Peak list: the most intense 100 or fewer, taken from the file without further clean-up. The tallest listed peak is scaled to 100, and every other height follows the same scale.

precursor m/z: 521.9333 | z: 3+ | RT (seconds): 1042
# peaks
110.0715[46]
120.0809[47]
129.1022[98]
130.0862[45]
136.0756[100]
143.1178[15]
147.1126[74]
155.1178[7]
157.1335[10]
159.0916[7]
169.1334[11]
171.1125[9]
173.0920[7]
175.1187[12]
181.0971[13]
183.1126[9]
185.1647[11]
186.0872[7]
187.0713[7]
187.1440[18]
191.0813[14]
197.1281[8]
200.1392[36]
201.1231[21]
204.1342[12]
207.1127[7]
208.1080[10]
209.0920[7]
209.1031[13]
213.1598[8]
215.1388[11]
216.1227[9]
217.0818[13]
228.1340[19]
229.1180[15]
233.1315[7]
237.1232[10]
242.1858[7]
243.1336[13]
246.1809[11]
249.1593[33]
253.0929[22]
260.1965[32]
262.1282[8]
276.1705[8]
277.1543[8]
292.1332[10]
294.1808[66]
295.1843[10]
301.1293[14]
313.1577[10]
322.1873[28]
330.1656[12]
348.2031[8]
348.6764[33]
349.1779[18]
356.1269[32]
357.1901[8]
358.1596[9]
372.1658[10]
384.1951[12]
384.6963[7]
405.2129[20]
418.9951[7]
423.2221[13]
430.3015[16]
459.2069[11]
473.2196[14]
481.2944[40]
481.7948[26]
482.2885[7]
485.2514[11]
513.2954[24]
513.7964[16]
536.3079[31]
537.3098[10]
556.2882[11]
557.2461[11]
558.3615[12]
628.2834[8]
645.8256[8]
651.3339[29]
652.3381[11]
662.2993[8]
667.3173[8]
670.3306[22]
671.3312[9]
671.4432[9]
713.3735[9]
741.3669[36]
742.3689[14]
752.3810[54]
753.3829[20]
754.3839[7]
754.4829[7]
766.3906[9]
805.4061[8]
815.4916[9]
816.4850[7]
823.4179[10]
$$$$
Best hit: LAHYANAATDIEFK
Chance of being right: 99%
Chemical formula: C71H106N18O22
Precursor mass error: +3.3 ppm
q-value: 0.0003
Neutral mass: 1562.778 Da
Ion assignments:
110.0715,immonium H
120.0809,immonium F
129.1022,y1-H2O
130.0862,y1-NH3
136.0756,immonium Y
147.1126,y1
157.1335,a2
173.0920,int. AT
186.0872,int. AN
201.1231,int. DI-CO
209.1031,int. AH
215.1388,int. IE-CO
217.0818,int. TD
229.1180,int. DI
243.1336,int. IE
276.1705,y2-H2O
277.1543,y2-NH3
294.1808,y2
295.1843,y2 isotope
301.1293,int. HY
322.1873,b3
330.1656,int. TDI
358.1596,int. DIE
372.1658,int. AHY
405.2129,y3-H2O
423.2221,y3
459.2069,int. TDIE
485.2514,b4
536.3079,y4
537.3098,y4 isotope
556.2882,b5
651.3339,y5
652.3381,y5 isotope
670.3306,b6
671.3312,b6 isotope
713.3735,a7
741.3669,b7
742.3689,b7 isotope
752.3810,y6
753.3829,y6 isotope
754.3839,y6 2nd isotope
805.4061,y7-H2O
823.4179,y7

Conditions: enzyme=trypsin. The measurements used Q Exactive as the mass spectrometer and HCD for fragmentation.